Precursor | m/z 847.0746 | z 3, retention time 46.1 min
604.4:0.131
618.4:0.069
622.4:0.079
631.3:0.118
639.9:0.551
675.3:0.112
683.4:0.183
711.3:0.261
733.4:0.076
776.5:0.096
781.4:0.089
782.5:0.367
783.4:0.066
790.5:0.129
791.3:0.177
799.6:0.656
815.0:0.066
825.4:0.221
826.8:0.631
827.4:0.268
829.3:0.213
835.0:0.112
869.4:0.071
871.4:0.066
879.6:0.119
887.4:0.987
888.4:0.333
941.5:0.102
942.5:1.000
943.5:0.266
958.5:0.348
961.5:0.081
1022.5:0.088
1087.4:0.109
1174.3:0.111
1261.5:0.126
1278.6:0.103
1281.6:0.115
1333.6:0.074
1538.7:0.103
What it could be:
- (+304.21)-ASTAFC(+57.02)PPAASSEAPDGPSSTAR (prob. 90%)
Mass error: +1.5 ppm | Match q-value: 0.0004 | Protein match: Membrane-associated phosphatidylinositol transfer protein 1 (PITPNM1, O00562) | Species: Homo sapiens | Residues whose order the peaks leave open: A1-F5, P7-A9, P15-D16, P18-R23
Peak labels:
- y6, 618.4
- y7, 675.3
- y9, 887.4
- y10, 958.5
- y11, 1087.4
- y13, 1261.5
- y13^2, 631.3
- y17^2, 799.6
- y18^2, 879.6
- b6, 942.5
- b9^2, 604.4
- b10, 1278.6
- b10^2, 639.9
- b11^2, 683.4
- b13^2, 791.3
- b14^2, 826.8
- b17^2, 961.5
- y9-18, 869.4
- y10-17, 941.5
- y13-18^2, 622.4
- b5 or b13-18^2, 782.5
- y8 or y17-18^2, 790.5
- b22-18^2 or y12, 1174.3
- y9+i, 888.4
- b6+i, 943.5

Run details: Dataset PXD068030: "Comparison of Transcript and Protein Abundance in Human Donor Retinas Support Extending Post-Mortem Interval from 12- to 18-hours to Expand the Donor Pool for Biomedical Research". Sample: Homo sapiens. Conditions of this sample: material: retina (macular punch inferior to fovea); mixed in multiplex: post-mortem interval 12 h and 18 h, 7 donors; fraction: high pH fraction 20% acetonitrile. Protease used: trypsin. Acquisition: CID on Orbitrap Eclipse. Fragment tolerance: 0.5 m/z.